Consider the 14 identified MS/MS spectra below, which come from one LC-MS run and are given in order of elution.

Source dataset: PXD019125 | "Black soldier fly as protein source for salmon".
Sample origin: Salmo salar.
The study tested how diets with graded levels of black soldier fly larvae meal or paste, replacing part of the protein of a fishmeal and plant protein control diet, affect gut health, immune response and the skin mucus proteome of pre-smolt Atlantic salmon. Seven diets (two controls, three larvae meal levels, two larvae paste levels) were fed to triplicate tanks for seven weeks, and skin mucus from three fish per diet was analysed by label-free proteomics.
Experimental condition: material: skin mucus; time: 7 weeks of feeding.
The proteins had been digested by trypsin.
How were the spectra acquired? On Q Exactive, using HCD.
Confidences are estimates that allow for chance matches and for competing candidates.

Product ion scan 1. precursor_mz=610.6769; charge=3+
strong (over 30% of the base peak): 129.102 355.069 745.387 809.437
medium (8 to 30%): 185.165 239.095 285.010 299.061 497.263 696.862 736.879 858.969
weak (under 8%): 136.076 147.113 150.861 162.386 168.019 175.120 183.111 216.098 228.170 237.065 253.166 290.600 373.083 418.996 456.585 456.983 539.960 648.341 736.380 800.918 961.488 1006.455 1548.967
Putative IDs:
1) IVKPPRLFGC[Carbamidomethyl]SNKTGR, probability 0.90
Theoretical neutral mass: 1829.0094 Da
Matched peaks: y1 175.120, y11++ 648.341, y12++ 696.862, y13++ 745.387, y13+++ 497.263, y14++ 809.437, y14+++ 539.960, y15++ 858.969, y13-H2O++ 736.380, y13-NH3++ 736.879, y14-NH3++ 800.918, a2 185.165, internal-VK 228.170

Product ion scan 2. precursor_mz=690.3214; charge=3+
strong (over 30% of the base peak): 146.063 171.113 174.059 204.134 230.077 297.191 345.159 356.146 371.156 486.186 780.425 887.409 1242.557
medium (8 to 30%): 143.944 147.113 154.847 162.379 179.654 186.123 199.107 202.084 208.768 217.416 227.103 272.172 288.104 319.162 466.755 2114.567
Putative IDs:
1) [Acetyl]-MNDPAKKPEEPTPGTDDGK, probability 0.90
Theoretical neutral mass: 2067.9419 Da
Matched peaks: y1 147.113, y2 204.134, y3 319.162, y7++ 345.159, y9 887.409, y12 1242.557, b1 174.059, b2 288.104, y2-H2O 186.123, a1 146.063, internal-PT-CO 171.113, internal-PT 199.107, internal-ND-CO 202.084, internal-PE 227.103, internal-ND 230.077, internal-PAK 297.191, internal-PEE 356.146, internal-PGTD 371.156, internal-PGTDD 486.186

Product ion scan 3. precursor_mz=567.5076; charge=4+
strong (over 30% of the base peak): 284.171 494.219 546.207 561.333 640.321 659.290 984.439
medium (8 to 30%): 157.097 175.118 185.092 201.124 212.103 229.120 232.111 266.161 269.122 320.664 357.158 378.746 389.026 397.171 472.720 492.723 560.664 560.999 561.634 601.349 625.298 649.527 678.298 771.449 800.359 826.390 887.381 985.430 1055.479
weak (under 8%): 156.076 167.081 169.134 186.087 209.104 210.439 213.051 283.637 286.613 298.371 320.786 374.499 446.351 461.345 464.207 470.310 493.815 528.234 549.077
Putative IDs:
1) NDC[Carbamidomethyl]RLPNGQIDPSC[Carbamidomethyl]PGMAHK, probability 0.90
Theoretical neutral mass: 2266.0041 Da
Matched peaks: y2 284.171, y6 640.321, y6++ 320.664, y7 800.359, y8 887.381, y9 984.439, y9++ 492.723, b4 546.207, b5 659.290, b8++ 464.207, b9 1055.479, b9++ 528.234, y2-H2O 266.161, b2-NH3 213.051, internal-PS-CO 157.097, internal-PS-H2O 167.081, internal-PS 185.092, internal-GQ 186.087, internal-ID-CO 201.124, internal-AH 209.104, internal-PN 212.103, internal-ID 229.120, internal-PNG 269.122, internal-PGMA 357.158, internal-PGMAH 494.219

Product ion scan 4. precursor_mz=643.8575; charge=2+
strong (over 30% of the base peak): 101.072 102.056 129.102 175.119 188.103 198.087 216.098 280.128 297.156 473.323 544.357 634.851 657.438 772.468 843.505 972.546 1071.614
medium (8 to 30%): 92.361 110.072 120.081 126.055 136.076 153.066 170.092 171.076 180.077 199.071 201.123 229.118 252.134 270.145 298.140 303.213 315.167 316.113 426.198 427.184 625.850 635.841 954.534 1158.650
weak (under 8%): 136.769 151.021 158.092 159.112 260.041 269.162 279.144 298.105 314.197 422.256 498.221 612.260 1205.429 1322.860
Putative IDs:
1) QSVEADIAGLKR, probability 0.90
2) QSVEADIAGLRK, probability 0.05
The evidence is split between these peptides.
Theoretical neutral mass: 1285.6990 Da
Matched peaks (best match): y1 175.119, y2 303.213, y4 473.323, y5 544.357, y6 657.438, y7 772.468, y8 843.505, y8++ 422.256, y9 972.546, y10 1071.614, y11 1158.650, b2 216.098, b3 315.167, y1-NH3 158.092, y9-H2O 954.534, b2-H2O 198.087, b2-NH3 199.071, b3-H2O 297.156, b3-NH3 298.140, b4-H2O 426.198, b4-NH3 427.184, b5-NH3 498.221, b6-H2O 612.260, a1 101.072, a2 188.103, parent-H2O++ 634.851, internal-VE-CO 201.123, internal-VE 229.118, internal-EAD-H2O 298.105, internal-EAD 316.113, immonium E 102.056

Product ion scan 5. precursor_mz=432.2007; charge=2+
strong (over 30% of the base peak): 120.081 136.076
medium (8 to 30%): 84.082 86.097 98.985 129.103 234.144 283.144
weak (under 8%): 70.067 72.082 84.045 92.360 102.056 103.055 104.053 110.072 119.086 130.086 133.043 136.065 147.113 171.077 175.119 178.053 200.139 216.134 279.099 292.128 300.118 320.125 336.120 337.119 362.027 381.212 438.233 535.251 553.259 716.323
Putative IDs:
1) FYDGFSK, probability 0.99
Theoretical neutral mass: 862.3861 Da
Matched peaks: y1 147.113, y2 234.144, y3 381.212, y4 438.233, y5 553.259, y6 716.323, y1-H2O 129.103, y1-NH3 130.086, y2-H2O 216.134, y5-H2O 535.251, a2 283.144, internal-YD 279.099, internal-GFS 292.128, internal-DGF 320.125, internal-YDG 336.120, immonium K-NH3 84.082, immonium F 120.081, immonium Y 136.076

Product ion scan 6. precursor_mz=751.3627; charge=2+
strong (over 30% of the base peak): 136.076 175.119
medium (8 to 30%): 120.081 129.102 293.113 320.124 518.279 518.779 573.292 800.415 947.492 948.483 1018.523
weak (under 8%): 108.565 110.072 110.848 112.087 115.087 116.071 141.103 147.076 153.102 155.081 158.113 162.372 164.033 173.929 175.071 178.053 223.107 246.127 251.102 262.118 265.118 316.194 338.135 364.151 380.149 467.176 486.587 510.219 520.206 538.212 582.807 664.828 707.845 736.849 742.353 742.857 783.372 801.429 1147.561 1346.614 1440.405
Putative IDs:
1) SSYEAFNIQMRR, probability 0.99
Theoretical neutral mass: 1500.7143 Da
Matched peaks: y1 175.119, y8++ 518.279, y9++ 582.807, y11++ 707.845, b2 175.071, b3 338.135, b4 467.176, b5 538.212, y4-NH3 573.292, y6-NH3 800.415, y7-NH3 947.492, y8-NH3 1018.523, y9-NH3 1147.561, b3-H2O 320.124, b5-H2O 520.206, a2 147.076, a5 510.219, parent-H2O++ 742.353, parent-NH3++ 742.857, internal-SY-CO 223.107, internal-SY 251.102, internal-FN 262.118, internal-YE-CO 265.118, internal-YE 293.113, internal-YEA 364.151, immonium R-NH3 112.087, immonium F 120.081, immonium Y 136.076, y8++ isotope 518.779

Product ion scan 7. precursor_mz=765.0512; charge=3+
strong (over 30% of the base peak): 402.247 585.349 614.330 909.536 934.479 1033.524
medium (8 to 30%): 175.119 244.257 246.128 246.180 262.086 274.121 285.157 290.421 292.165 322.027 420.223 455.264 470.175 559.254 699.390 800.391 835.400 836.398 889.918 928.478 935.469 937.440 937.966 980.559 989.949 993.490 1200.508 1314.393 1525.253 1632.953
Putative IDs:
1) YKQGGVASGFQHVVTNEMNVK, probability 0.90
Theoretical neutral mass: 2292.1321 Da
Matched peaks: y2 246.180, y7 835.400, y8 934.479, y9 1033.524, b2 292.165, b3 420.223, y18-H2O++ 928.478, internal-GGVA 285.157, y7 isotope 836.398

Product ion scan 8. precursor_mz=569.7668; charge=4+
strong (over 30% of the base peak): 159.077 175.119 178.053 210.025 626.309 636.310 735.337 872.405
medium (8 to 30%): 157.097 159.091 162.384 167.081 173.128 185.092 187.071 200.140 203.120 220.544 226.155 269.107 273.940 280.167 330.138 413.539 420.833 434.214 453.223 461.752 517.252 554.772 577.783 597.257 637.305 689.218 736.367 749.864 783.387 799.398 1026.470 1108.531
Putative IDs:
1) DAYSGGQVNLYHVHSEGWTR, probability 0.90
Theoretical neutral mass: 2275.0406 Da
Matched peaks: y1 175.119, y6 735.337, y7 872.405, y9 1108.531, y9++ 554.772, y10++ 636.310, y12++ 749.864, y13++ 799.398, b2 187.071, a2 159.077, immonium W 159.091

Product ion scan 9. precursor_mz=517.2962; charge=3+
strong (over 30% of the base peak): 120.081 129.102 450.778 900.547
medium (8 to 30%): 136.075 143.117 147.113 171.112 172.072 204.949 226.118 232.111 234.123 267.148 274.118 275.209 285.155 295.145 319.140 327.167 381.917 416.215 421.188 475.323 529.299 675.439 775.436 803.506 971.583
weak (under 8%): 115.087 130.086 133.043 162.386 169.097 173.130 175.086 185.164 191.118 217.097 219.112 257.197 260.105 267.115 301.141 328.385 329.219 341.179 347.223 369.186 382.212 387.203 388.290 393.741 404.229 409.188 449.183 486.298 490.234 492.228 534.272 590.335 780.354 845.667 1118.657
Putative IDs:
1) LGNFFAPQTVSIKK, probability 0.99
Theoretical neutral mass: 1548.8664 Da
Matched peaks: y1 147.113, y2 275.209, y3 388.290, y4 475.323, y6 675.439, y8 900.547, y8++ 450.778, y9 971.583, y9++ 486.298, y10 1118.657, b2 171.112, b3 285.155, y1-H2O 129.102, y1-NH3 130.086, y2-H2O 257.197, y6-H2O++ 329.219, y7-NH3++ 393.741, b3-H2O 267.148, a2 143.117, parent++ 775.436, internal-AP 169.097, internal-GN 172.072, internal-FA-CO 191.118, internal-FA 219.112, internal-PQ 226.118, internal-FF 295.145, internal-GNF 319.140, internal-PQT 327.167, internal-NFF 409.188, internal-QTVS 416.215, immonium F 120.081

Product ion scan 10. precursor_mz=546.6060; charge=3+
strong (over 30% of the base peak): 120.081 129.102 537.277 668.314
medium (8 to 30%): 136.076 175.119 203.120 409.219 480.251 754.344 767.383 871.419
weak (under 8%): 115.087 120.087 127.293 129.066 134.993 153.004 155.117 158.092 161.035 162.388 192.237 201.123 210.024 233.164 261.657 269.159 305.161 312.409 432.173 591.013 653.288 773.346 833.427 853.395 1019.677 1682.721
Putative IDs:
1) KYDYTTVVMGASFR, probability 0.90
Theoretical neutral mass: 1636.7919 Da
Matched peaks: y1 175.119, y3 409.219, y4 480.251, y5 537.277, y6 668.314, y7 767.383, b7 871.419, y1-NH3 158.092, y2-NH3 305.161, b5-H2O 653.288, b6-H2O 754.344, b7-H2O 853.395, internal-GA 129.066, internal-TV 201.123, immonium F 120.081, immonium Y 136.076

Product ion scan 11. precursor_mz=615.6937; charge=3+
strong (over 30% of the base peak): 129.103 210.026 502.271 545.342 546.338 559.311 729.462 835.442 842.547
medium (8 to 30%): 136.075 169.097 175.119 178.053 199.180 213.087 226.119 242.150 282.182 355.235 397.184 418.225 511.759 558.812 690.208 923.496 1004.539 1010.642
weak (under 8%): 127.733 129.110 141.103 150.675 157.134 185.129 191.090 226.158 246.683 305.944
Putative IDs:
1) VGQKHGLDPAIIAGIISR, probability 0.90
Theoretical neutral mass: 1844.0632 Da
Matched peaks: y1 175.119, y5 545.342, y7 729.462, y8 842.547, y10 1010.642, b8 835.442, b8++ 418.225, b10++ 502.271, b11++ 558.812, a2 129.103, internal-PA-CO 141.103, internal-AI-CO 157.134, internal-PA 169.097, internal-AI 185.129, internal-DP 213.087, internal-IAG 242.150, internal-PAI 282.182, internal-IIAG 355.235

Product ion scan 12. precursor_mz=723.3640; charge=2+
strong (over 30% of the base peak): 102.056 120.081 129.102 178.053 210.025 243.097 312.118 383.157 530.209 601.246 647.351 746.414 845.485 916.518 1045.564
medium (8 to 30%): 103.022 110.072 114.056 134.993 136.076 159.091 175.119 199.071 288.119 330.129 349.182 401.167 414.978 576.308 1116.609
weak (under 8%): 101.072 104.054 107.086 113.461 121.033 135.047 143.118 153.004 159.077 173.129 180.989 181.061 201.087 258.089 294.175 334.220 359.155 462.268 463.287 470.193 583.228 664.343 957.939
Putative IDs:
1) [Acetyl]-AESAEAVVANLSSR, probability 0.99
Theoretical neutral mass: 1444.7158 Da
Matched peaks: y1 175.119, y3 349.182, y4 462.268, y5 576.308, y6 647.351, y7 746.414, y8 845.485, y9 916.518, y10 1045.564, y11 1116.609, b1 114.056, b2 243.097, b3 330.129, b4 401.167, b5 530.209, b6 601.246, b3-H2O 312.118, b4-H2O 383.157, b6-H2O 583.228, internal-SA 159.077, internal-AE 201.087, internal-ESA 288.119, internal-SAEA 359.155, immonium E 102.056

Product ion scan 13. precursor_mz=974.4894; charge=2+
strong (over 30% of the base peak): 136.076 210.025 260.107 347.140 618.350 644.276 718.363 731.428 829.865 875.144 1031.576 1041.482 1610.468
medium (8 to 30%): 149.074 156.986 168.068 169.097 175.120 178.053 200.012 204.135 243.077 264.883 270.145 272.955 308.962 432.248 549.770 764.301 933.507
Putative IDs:
1) MQSELDNVNSVLSVVEGK, probability 0.90
Theoretical neutral mass: 1946.9619 Da
Matched peaks: y2 204.135, y4 432.248, y6 618.350, y7 731.428, y10 1031.576, b2 260.107, b3 347.140

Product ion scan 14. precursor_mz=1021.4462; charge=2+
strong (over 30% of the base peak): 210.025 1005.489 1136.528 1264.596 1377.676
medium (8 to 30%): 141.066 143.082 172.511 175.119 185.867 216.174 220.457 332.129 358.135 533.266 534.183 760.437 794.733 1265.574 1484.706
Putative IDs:
1) SMEADMIQMTEELASAER, probability 0.90
Theoretical neutral mass: 2040.8802 Da
Matched peaks: y1 175.119, y5 533.266, y9 1005.489, y10 1136.528, y11 1264.596, y12 1377.676, b5 534.183, internal-MEA 332.129